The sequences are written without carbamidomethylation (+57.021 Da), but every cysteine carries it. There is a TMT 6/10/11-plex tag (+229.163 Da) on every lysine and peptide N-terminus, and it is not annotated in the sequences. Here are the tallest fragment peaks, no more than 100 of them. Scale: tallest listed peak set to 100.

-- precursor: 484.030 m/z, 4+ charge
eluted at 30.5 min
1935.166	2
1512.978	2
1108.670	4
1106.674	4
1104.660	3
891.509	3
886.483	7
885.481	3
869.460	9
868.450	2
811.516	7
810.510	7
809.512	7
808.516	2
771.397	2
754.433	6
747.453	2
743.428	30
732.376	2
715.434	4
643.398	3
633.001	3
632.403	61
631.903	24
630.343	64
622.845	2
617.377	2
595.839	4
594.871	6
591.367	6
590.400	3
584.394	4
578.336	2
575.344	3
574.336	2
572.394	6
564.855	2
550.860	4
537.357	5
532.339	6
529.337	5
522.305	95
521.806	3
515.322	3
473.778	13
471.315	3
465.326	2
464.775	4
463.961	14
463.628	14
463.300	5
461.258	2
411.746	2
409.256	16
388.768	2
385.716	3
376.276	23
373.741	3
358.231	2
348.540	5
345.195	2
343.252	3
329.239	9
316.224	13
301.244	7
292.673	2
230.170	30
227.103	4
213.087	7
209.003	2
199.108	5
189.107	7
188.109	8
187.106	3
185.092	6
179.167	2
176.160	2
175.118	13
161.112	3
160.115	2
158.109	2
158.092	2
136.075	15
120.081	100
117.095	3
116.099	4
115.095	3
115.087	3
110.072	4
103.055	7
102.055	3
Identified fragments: {"y1": 175.118, "y3^2+": 316.224, "y4^2+": 373.741, "y5^2+": 409.256, "y6^2+": 473.778, "y7^2+": 522.305, "y7^3+": 348.540, "y8^2+": 595.839, "b1": 329.239, "b2": 515.322, "b3": 630.343, "b4": 743.428, "y1-NH3": 158.092, "y6-H2O^2+": 464.775, "a1": 301.244, "a4": 715.434, "internal PE-CO": 199.108, "internal PE": 227.103, "internal ADKV": 643.398, "imm. E": 102.055, "imm. F": 120.081, "cleaved tag": 230.170}
Suggested sequence: VWDLFPEADKVR
P(correct): 99%
Mods: only the fixed ones; Formula: C85[13C]8H143N19[15N]2O23; Calculated mass: 1932.0875 Da; Explained intensity: 53%; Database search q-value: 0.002; Observed mass: 1932.091 Da

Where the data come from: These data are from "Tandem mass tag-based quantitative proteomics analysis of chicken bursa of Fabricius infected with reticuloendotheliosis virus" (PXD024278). Taxon: Gallus gallus. The study examines how reticuloendotheliosis virus infection changes the proteome of the chicken bursa of Fabricius over time. Uninfected control chickens were compared with chickens 7, 14, 21 and 28 days after intraperitoneal infection, three chickens per group, using TMT labelling with all groups pooled in each multiplexed set. Sample conditions: strain: specific-pathogen-free chicken; material: bursa of Fabricius; fraction: 5. Digestion protease: trypsin. Peptides were fragmented with HCD and the spectra were recorded on Q Exactive Plus.